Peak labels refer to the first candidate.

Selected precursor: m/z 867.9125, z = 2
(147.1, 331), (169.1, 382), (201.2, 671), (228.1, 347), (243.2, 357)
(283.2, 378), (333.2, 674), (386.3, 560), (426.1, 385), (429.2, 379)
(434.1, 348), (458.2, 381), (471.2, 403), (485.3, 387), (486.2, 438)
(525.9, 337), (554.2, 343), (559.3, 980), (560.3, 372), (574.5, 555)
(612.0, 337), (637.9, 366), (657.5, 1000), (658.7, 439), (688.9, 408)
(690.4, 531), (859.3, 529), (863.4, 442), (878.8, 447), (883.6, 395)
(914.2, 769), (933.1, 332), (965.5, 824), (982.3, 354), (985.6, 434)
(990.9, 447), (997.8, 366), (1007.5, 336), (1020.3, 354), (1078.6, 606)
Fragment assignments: 147.1: y1 +K; 333.2: y2 +W; 559.3: y4 +PE; 690.4: y5 +M; 965.5: y8 +STS; 1078.6: y9 +I; 471.2: b4; 201.2: a2; 859.3: prec-18(2+); 560.3: y4 13C
Matches:
#1 DIQNWISTSMPEWK | firm
Molecular formula: C78H115N19O24S
Matched intensity: 32%
Cleavages seen: 7 of 13
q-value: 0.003
Source protein: 4-hydroxy-3-methylbut-2-en-1-yl diphosphate synthase (flavodoxin) (ispG, A0A2N9AUL0)

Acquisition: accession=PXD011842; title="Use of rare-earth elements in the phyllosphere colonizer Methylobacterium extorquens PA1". The sample was sourced from Methylorubrum extorquens PA1. Recorded for this sample: strain: PA1; material: bacterial cells. Protease for the digest: trypsin. MS instrument: Orbitrap Fusion | fragmentation: HCD. Fragments were measured at unit resolution, so match them within 0.5 m/z.